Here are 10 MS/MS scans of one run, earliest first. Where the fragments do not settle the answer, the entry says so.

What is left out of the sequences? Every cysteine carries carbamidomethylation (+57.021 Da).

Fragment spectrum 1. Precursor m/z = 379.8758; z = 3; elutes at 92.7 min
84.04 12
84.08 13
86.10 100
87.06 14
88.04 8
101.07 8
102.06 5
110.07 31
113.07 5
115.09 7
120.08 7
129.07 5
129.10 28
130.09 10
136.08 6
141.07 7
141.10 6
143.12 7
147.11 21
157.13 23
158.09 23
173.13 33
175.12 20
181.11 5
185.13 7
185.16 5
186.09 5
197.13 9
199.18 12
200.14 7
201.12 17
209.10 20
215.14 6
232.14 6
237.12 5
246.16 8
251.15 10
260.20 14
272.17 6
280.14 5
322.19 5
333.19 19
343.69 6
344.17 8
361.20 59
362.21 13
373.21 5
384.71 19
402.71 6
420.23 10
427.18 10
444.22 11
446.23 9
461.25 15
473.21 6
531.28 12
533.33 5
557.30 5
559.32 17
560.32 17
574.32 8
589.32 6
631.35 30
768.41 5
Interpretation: NALAHAVQSAR
ID confidence: near certain
Could also be: nothing close
Elemental formula: C47H80N18O15
Calculated monoisotopic mass: 1136.6051 Da
Cleavages seen: 9 of 10
Assigned peaks: 86.10 (immonium L/I); 110.07 (immonium H); 631.35 (y6); 158.09 (a2); 175.12 (y1); 333.19 (y3); 384.71 (y7^2); 560.32 (y5); 461.25 (y4); 87.06 (a1); 84.04 (immonium Q-NH3); 444.22 (y4-NH3); 420.23 (y8^2); 101.07 (immonium Q); 246.16 (y2); 768.41 (y7); 186.09 (b2); 322.19 (internal-LAH); 280.14 (internal-AHA)

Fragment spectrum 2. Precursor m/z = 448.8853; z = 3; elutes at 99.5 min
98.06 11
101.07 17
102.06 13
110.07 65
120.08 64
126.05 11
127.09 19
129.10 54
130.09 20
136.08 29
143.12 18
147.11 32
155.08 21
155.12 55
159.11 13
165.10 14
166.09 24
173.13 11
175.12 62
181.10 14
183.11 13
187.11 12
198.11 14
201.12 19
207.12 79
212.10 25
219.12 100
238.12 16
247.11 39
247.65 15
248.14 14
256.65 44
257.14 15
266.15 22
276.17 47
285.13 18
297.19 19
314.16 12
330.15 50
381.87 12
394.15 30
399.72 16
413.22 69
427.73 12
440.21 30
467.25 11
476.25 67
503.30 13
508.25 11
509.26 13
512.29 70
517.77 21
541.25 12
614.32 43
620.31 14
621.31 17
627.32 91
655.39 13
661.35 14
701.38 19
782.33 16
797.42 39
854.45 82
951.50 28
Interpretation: M(ox)VM(ox)PGGIDVHTR
ID confidence: near certain
Could also be: nothing close
Elemental formula: C55H93N17O18S2
Calculated monoisotopic mass: 1343.6326 Da
Cleavages seen: 9 of 11
From protein: Dihydropyrimidinase-related protein 2b isoform X1 (dpysl2b, A0AC58GKC7)
Assigned peaks: 219.12 (a2); 627.32 (y5); 854.45 (y8); 207.12 (y3^2); 512.29 (y4); 413.22 (y3); 476.25 (y9^2); 110.07 (immonium H); 175.12 (y1); 330.15 (b3-CH4SO); 276.17 (y2); 256.65 (y4^2); 247.11 (b2); 797.42 (y7); 440.21 (internal-PGGID); 394.15 (b3); 951.50 (y9); 212.10 (internal-PGG); 155.08 (internal-PG); 127.09 (internal-PG-CO); 247.65 (y4-H2O^2); 198.11 (y3-H2O^2); 248.14 (y4-NH3^2); 183.11 (b2-CH4SO); 541.25 (b6-CH4SO); 427.73 (y8^2); 314.16 (y5^2); 467.25 (y9-H2O^2)

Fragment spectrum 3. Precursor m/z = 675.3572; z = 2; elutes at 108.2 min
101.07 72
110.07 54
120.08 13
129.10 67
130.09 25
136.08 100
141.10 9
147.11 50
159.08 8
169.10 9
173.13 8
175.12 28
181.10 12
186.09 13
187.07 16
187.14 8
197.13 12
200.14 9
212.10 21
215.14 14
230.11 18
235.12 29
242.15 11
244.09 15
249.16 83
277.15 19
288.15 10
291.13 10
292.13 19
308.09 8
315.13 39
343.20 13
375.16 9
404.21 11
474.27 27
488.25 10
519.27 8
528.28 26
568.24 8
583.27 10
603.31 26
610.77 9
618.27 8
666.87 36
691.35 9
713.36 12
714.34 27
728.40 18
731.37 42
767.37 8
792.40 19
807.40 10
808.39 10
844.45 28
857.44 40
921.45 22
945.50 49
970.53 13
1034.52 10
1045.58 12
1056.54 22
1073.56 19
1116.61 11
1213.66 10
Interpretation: LYQTIQENNVK
ID confidence: near certain
Could also be: nothing close
Elemental formula: C59H96N16O20
Calculated monoisotopic mass: 1348.6987 Da
Cleavages seen: 7 of 10
From protein: Mesencephalic astrocyte-derived neurotrophic factor precursor (manf, Q08CA7)
Assigned peaks: 136.08 (immonium Y); 249.16 (a2); 101.07 (immonium Q); 129.10 (y1-H2O); 147.11 (y1); 945.50 (y8); 731.37 (y6); 844.45 (y7); 474.27 (y4); 714.34 (y6-NH3); 603.31 (y5); 528.28 (y9-H2O^2); 130.09 (y1-NH3); 1056.54 (y9-NH3); 212.10 (internal-QT-H2O); 1073.56 (y9); 292.13 (internal-YQ); 277.15 (b2); 230.11 (internal-QT); 244.09 (internal-EN); 215.14 (internal-TI); 343.20 (y3-NH3); 713.36 (y6-H2O); 197.13 (internal-TI-H2O); 242.15 (internal-IQ); 488.25 (b4-H2O); 187.14 (internal-TI-CO)
Probable second peptide in the scan: ADQIETQQLM(ox)R/2 at m/z 674.83, with 175.12 (y1); 187.07 (b2); 315.13 (b3); 691.35 (y5); 792.40 (y6); 921.45 (y7); 1034.52 (y8)

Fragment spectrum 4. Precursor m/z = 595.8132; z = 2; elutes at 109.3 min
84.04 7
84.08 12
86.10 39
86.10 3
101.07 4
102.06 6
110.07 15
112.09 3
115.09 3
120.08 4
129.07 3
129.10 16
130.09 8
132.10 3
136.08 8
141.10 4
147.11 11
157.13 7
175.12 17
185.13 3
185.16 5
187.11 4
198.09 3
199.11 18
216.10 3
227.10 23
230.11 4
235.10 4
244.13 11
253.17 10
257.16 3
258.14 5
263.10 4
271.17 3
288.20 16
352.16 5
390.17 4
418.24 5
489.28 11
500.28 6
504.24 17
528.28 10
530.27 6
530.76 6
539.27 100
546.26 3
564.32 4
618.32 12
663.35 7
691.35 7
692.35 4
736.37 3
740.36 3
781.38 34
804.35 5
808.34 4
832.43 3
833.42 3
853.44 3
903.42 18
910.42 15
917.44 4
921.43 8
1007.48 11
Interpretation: ELFNGDQVLR
ID confidence: toss-up
Could also be: nothing close
Assigned peaks: 86.10 (immonium L/I); 903.42 (b8); 175.12 (y1); 504.24 (b4); 288.20 (y2); 84.04 (immonium E-H2O); 102.06 (a1); 804.35 (b7); 101.07 (immonium Q); 120.08 (immonium F); 271.17 (y2-NH3); 112.09 (immonium R-NH3)

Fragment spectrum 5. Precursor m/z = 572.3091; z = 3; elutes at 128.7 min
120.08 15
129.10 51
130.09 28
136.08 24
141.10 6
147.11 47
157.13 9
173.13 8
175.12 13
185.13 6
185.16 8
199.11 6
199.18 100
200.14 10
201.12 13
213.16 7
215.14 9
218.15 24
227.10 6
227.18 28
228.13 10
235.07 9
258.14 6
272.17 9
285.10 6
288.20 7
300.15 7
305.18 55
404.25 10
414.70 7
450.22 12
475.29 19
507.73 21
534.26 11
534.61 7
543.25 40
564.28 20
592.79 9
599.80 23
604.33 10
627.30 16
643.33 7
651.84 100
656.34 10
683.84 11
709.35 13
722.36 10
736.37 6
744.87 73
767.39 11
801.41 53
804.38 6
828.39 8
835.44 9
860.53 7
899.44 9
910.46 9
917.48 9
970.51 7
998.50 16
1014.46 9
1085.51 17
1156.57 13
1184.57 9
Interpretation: ILADIREHYEAVSAK
ID confidence: toss-up
Could also be: IIADIREHYEAVSAK (toss-up)
Mass alone cannot separate the I and L versions.
Assigned peaks for the leading candidate: 651.84 (y11^2); 199.18 (a2); 744.87 (y13^2); 305.18 (y3); 801.41 (y14^2); 129.10 (y1-H2O); 147.11 (y1); 130.09 (y1-NH3); 227.18 (b2); 218.15 (y2); 136.08 (immonium Y); 475.29 (y5); 709.35 (y12^2); 201.12 (y2-NH3); 767.39 (y7); 656.34 (b11^2); 404.25 (y4); 604.33 (y6); 200.14 (y2-H2O); 157.13 (internal-LA-CO); 643.33 (y11-NH3^2); 300.15 (internal-LAD); 534.61 (y14^3); 258.14 (internal-AVS); 736.37 (y13-NH3^2); 185.13 (internal-LA)

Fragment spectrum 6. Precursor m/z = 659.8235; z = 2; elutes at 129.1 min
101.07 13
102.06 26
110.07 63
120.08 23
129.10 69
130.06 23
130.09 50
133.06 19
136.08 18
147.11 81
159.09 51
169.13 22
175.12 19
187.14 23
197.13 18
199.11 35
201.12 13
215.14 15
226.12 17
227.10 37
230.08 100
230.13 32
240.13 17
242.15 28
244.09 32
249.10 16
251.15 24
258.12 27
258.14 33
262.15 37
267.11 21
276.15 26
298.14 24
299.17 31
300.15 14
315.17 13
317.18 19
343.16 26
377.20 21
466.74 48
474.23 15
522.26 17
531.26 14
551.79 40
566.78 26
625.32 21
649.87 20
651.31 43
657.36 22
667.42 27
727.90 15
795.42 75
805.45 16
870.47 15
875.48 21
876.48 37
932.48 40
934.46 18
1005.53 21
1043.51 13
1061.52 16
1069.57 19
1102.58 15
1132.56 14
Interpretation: WAEHGLTFTEK
ID confidence: near certain
Could also be: nothing close
Elemental formula: C61H87N15O18
Calculated monoisotopic mass: 1317.6354 Da
Cleavages seen: 8 of 10
From protein: Non-selective voltage-gated ion channel VDAC1 (vdac1, Q6NWC1)
Assigned peaks: 147.11 (y1); 795.42 (y7); 129.10 (y1-H2O); 110.07 (immonium H); 159.09 (immonium W); 130.09 (y1-NH3); 466.74 (y8^2); 651.31 (p-NH3^2); 932.48 (y8); 258.14 (y2-H2O); 230.13 (a2); 258.12 (b2); 102.06 (immonium E); 276.15 (y2); 566.78 (y10^2); 120.08 (immonium F); 187.14 (internal-LT-CO); 625.32 (y5); 377.20 (y3); 267.11 (internal-EH); 197.13 (internal-LT-H2O); 249.10 (internal-EH-H2O); 1061.52 (y9); 215.14 (internal-LT); 531.26 (y9^2); 1132.56 (y10)

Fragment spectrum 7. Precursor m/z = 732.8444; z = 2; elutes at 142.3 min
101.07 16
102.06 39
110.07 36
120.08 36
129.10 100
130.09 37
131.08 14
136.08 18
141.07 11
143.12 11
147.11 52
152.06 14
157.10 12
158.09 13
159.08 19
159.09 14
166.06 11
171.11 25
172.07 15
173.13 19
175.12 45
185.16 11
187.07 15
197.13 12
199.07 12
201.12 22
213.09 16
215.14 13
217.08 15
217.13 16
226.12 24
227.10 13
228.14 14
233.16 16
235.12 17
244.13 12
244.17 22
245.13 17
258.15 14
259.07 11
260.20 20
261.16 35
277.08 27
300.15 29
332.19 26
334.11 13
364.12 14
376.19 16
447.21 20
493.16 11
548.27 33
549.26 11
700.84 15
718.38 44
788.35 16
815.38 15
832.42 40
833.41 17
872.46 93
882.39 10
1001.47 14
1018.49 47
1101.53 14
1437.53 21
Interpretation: LGEM(ox)WNGLTDANK
ID confidence: near certain
Could also be: nothing close
Elemental formula: C62H97N17O22S
Calculated monoisotopic mass: 1463.6715 Da
Cleavages seen: 10 of 12
From protein: High mobility group box 3a (hmgb3a, F1QGP8)
Assigned peaks: 129.10 (y1-H2O); 147.11 (y1); 1018.49 (y9); 718.38 (y7); 832.42 (y8); 102.06 (immonium E); 130.09 (y1-NH3); 261.16 (y2); 548.27 (y5); 300.15 (b3); 332.19 (y3); 171.11 (b2); 447.21 (y4); 815.38 (y8-NH3); 700.84 (p-CH4SO^2); 1001.47 (y9-NH3); 1101.53 (y10-CH4SO); 159.09 (immonium W); 334.11 (internal-GEM(ox)); 244.13 (y2-NH3); 143.12 (a2)

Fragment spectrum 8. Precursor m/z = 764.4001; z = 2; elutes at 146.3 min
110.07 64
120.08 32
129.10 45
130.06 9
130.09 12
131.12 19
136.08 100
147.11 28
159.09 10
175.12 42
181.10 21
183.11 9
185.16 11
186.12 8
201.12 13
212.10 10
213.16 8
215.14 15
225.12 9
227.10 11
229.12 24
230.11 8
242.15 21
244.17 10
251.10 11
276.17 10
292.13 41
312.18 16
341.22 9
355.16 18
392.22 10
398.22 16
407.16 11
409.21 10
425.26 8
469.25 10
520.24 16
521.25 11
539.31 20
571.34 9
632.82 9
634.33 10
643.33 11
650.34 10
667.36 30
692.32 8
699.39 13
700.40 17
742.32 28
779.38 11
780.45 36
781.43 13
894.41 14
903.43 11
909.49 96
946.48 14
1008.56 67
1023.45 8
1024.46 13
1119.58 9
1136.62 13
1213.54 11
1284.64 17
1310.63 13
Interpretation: LDYQVELQNLHR
ID confidence: near certain
Could also be: nothing close
Elemental formula: C67H106N20O21
Calculated monoisotopic mass: 1526.7841 Da
Cleavages seen: 10 of 11
From protein: ATP synthase subunit b (atp5pb, Q5XJJ3)
Assigned peaks: 136.08 (immonium Y); 909.49 (y7); 1008.56 (y8); 110.07 (immonium H); 175.12 (y1); 292.13 (internal-YQ); 780.45 (y6); 667.36 (y5); 229.12 (b2); 242.15 (internal-LQ); 539.31 (y4); 312.18 (y2); 520.24 (b4); 201.12 (a2); 1136.62 (y9); 407.16 (internal-DYQ); 650.34 (y10^2); 1119.58 (y9-NH3); 425.26 (y3)

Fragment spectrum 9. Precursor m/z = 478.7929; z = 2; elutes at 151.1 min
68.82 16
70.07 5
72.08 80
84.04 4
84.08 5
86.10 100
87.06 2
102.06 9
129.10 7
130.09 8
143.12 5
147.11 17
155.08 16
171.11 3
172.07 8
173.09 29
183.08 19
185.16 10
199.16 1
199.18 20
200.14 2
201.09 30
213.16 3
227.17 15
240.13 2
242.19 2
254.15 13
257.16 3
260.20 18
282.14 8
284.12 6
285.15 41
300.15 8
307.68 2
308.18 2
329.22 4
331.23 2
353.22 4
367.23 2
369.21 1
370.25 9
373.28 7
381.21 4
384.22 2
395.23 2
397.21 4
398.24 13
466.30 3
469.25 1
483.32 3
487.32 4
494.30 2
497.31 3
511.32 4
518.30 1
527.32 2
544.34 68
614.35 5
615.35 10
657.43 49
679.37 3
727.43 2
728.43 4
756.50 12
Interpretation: EAVLGNLLK
ID confidence: near certain
Could also be: nothing close
Elemental formula: C43H77N11O13
Calculated monoisotopic mass: 955.5702 Da
Cleavages seen: 7 of 8
From protein: V-type proton ATPase subunit G (atp6v1g1, Q6PBR5)
Assigned peaks: 86.10 (immonium L/I); 72.08 (immonium V); 544.34 (y5); 657.43 (y6); 285.15 (internal-LGN); 201.09 (b2); 173.09 (a2); 199.18 (internal-LL-CO); 183.08 (b2-H2O); 260.20 (y2); 147.11 (y1); 227.17 (internal-LL); 398.24 (internal-LGNL); 756.50 (y7); 185.16 (internal-VL-CO); 102.06 (a1); 282.14 (b3-H2O); 172.07 (internal-GN); 300.15 (b3); 130.09 (y1-NH3); 129.10 (y1-H2O); 373.28 (y3); 84.08 (immonium K-NH3); 143.12 (internal-AV-CO); 84.04 (immonium E-H2O); 329.22 (y6^2); 487.32 (y4); 171.11 (internal-AV); 213.16 (internal-VL); 679.37 (b7-H2O); 527.32 (y5-NH3); 395.23 (b4-H2O); 87.06 (immonium N); 242.19 (y2-H2O); 384.22 (internal-VLGN)

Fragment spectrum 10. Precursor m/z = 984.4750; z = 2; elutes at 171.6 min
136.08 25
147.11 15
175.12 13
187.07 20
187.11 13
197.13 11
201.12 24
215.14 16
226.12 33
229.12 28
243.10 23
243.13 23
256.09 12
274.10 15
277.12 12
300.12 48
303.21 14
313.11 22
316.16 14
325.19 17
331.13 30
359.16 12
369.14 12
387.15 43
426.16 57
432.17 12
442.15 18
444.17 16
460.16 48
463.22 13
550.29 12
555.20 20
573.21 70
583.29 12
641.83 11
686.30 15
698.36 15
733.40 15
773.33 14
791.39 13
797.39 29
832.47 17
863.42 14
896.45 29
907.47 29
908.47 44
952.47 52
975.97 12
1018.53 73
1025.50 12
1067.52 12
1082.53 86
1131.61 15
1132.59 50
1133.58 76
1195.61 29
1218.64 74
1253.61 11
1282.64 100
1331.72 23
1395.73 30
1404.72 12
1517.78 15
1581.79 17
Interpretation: (ac)-AEGSGEISLGEVEM(ox)AFRK
ID confidence: near certain
Could also be: nothing close
Elemental formula: C83H134N22O31S
Calculated monoisotopic mass: 1966.9306 Da
Cleavages seen: 13 of 17
From protein: Tubulin polymerization-promoting protein family member 2 (tppp2, E7FA56)
Assigned peaks: 1282.64 (y11); 1082.53 (y9); 1218.64 (y11-CH4SO); 1018.53 (y9-CH4SO); 573.21 (b6); 426.16 (b5-H2O); 952.47 (p-CH4SO^2); 300.12 (b3); 387.15 (b4); 1395.73 (y12); 331.13 (internal-EGSG); 797.39 (y6); 1195.61 (y10); 896.45 (y7); 229.12 (internal-EV); 201.12 (internal-IS); 1331.72 (y12-CH4SO); 243.13 (internal-EI); 243.10 (b2); 187.07 (internal-EG); 555.20 (b6-H2O); 1581.79 (y14); 832.47 (y7-CH4SO); 215.14 (internal-EI-CO); 444.17 (b5); 147.11 (y1); 1131.61 (y10-CH4SO); 733.40 (y6-CH4SO); 686.30 (b7); 274.10 (internal-EGS); 698.36 (y12^2); 1517.78 (y14-CH4SO); 863.42 (y16^2); 773.33 (b8); 303.21 (y2); 791.39 (y14^2); 1025.50 (y8); 369.14 (b4-H2O); 359.16 (a4); 256.09 (internal-EGS-H2O); 975.97 (p-NH3^2); 641.83 (y11^2)

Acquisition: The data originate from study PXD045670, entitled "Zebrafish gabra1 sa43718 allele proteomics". Taxon: Danio rerio. Proteomics of whole brain homogenates from zebrafish larvae carrying the gabra1 sa43718 nonsense allele compared with wildtype siblings. Pools of nine brains per genotype with two biological replicates were analysed to find proteins with abnormal expression after loss of gabra1 function. Experimental condition: material: whole brain homogenate. Proteins were proteolysed with trypsin. MS used: Q Exactive.